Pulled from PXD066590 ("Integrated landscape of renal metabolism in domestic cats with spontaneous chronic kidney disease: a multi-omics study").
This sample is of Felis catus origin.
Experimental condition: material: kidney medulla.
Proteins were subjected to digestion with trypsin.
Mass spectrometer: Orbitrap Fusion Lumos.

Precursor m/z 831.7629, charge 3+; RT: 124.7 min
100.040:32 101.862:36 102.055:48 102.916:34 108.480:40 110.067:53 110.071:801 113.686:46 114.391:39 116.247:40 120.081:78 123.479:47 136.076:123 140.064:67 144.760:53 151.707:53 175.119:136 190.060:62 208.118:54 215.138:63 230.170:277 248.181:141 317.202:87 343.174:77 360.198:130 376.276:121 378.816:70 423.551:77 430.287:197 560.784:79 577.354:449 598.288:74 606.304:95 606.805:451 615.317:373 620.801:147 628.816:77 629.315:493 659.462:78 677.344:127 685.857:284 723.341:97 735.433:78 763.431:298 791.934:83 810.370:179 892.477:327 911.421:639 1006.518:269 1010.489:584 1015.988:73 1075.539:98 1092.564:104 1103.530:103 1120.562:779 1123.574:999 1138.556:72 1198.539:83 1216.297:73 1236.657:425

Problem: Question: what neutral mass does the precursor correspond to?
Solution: With 1.00728 as the proton mass, (m/z − 1.00728) × 3 = 2492.267 Da.

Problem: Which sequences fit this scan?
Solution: [+229.1629]-SLFWENNHLLVTSYAENAR (prob. 0.99)

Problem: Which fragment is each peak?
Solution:
- 175.119: y1
- 360.198: y3
- 723.341: y6
- 810.370: y7
- 911.421: y8
- 1010.489: y9
- 1123.574: y10
- 1236.657: y11
- 317.202: b1
- 430.287: b2
- 577.354: b3
- 763.431: b4
- 892.477: b5
- 1006.518: b6
- 1120.562: b7
- 629.315: b8^2+
- 685.857: b9^2+
- 791.934: b11^2+
- 343.174: y3-NH3
- 1103.530: b7-NH3
- 620.801: b8-NH3^2+
- 677.344: b9-NH3^2+
- 1092.564: a7
- 102.055: Imm-E
- 110.071: Imm-H
- 120.081: Imm-F
- 136.076: Imm-Y
- 230.170: tag ion

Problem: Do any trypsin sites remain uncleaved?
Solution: No site was missed.

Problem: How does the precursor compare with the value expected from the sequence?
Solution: Theoretical m/z = 831.7623, thus error = +0.7 ppm.